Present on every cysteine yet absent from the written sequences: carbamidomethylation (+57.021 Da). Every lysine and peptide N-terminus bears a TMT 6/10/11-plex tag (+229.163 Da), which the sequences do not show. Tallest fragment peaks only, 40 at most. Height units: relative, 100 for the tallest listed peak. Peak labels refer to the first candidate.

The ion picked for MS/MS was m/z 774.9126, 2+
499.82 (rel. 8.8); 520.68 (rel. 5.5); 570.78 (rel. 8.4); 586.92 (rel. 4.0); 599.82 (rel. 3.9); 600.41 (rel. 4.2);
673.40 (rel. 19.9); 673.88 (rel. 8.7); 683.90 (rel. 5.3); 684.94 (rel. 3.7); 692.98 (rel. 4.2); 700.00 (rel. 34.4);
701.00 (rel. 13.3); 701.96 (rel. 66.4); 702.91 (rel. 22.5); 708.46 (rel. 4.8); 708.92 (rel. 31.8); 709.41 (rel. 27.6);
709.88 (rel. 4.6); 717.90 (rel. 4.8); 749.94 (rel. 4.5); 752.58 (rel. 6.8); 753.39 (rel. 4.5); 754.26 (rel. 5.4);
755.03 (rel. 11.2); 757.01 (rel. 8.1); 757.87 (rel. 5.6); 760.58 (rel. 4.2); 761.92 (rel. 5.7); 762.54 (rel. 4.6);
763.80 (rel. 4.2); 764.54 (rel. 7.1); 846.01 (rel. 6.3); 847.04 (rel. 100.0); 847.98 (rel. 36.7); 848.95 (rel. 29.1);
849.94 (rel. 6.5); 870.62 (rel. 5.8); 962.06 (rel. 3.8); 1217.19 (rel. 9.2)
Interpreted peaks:
- 701.96: y6
- 962.06: y8 +LF
- 700.00: b4
- 847.04: b5 +F
- 1217.19: b8 +PSW
- 499.82: y4-H2O
- 683.90: y6-H2O
- 701.00: b4 isotope
- 702.91: y6 isotope
- 847.98: b5 isotope
Call: DELLFPSWEAL, probability 30%
Measured neutral mass: 1547.811 Da

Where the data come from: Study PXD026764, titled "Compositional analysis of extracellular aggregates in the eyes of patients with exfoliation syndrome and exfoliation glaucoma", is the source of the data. This sample is of Homo sapiens origin. Conditions of this sample: material: lens capsule; fraction: 23% acetonitrile elution step. Digestion protease: trypsin. Instrument and fragmentation method: Orbitrap Fusion, CID. MS2 resolution: low (0.5 m/z tolerance).